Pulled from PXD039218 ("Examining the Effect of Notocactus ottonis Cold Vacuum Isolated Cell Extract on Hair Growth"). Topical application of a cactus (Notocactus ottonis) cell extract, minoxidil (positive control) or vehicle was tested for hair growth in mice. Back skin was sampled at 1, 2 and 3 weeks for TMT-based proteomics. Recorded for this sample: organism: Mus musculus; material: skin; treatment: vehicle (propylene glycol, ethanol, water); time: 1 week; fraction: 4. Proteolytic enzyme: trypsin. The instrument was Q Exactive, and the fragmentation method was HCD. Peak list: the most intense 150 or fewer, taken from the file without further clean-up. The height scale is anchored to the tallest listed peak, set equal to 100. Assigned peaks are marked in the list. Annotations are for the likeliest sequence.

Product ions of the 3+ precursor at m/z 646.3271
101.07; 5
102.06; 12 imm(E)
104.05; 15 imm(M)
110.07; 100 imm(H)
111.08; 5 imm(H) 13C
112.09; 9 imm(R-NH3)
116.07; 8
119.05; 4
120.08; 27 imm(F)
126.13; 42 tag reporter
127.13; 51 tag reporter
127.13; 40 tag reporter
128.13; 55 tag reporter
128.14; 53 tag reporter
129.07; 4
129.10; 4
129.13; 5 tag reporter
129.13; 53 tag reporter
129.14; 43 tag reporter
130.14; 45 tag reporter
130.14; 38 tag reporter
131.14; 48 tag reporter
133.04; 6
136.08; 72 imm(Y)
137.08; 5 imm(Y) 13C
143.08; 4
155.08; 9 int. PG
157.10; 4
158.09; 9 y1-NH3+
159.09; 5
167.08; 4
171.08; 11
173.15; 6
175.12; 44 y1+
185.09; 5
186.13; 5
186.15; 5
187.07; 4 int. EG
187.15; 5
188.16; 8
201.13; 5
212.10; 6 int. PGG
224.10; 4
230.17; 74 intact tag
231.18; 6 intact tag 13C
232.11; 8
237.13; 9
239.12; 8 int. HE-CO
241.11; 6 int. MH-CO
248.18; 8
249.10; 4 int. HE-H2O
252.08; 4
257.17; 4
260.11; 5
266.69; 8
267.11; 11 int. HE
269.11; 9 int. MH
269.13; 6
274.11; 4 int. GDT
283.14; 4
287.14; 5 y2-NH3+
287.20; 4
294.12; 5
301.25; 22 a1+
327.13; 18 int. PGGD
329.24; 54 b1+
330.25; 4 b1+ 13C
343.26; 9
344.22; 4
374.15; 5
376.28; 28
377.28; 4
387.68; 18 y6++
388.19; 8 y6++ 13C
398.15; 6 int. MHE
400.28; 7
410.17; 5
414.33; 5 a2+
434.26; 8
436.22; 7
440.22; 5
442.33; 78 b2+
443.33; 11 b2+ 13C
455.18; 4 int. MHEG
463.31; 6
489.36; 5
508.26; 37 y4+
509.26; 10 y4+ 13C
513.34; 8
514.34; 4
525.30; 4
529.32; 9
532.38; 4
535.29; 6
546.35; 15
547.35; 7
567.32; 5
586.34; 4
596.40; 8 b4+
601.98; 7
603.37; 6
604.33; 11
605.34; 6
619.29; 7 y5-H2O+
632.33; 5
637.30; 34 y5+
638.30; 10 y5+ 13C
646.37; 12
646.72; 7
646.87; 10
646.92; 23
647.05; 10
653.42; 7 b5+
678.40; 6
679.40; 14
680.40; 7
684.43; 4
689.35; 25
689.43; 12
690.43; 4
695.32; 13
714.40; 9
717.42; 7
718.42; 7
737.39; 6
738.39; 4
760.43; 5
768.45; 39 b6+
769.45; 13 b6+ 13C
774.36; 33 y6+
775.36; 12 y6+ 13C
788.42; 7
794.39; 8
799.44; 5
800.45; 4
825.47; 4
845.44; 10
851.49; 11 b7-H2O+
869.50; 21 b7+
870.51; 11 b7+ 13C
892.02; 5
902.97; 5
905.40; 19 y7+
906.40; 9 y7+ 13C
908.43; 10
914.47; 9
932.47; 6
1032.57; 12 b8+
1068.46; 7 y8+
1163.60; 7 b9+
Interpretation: (tmt)-VLPGGDTYMHEGFER (0.99)
Modifications: a TMT 6/10/11-plex tag on the N-terminus
Precursor error: +12.5 ppm
Share of listed intensity explained: 70%
Bonds covered: 11 of 14
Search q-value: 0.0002
Protein match: Anthrax toxin receptor 1 (Antxr1, Q9CZ52)
Protein positions: 110-124
Residues the ladder does not order: P3-G4, G12-E14
Further peaks fit a co-eluting peptide: (tmt)-LC(cam)EGVGSVNVC(cam)VSSSR, 3+, precursor 647.00. Ions: 436.22 -> y4+ | 535.29 -> y5+ | 632.33 -> b3+ | 689.35 -> b4+ | 695.32 -> y6+ | 788.42 -> b5+ | 794.39 -> y7+ | 908.43 -> y8+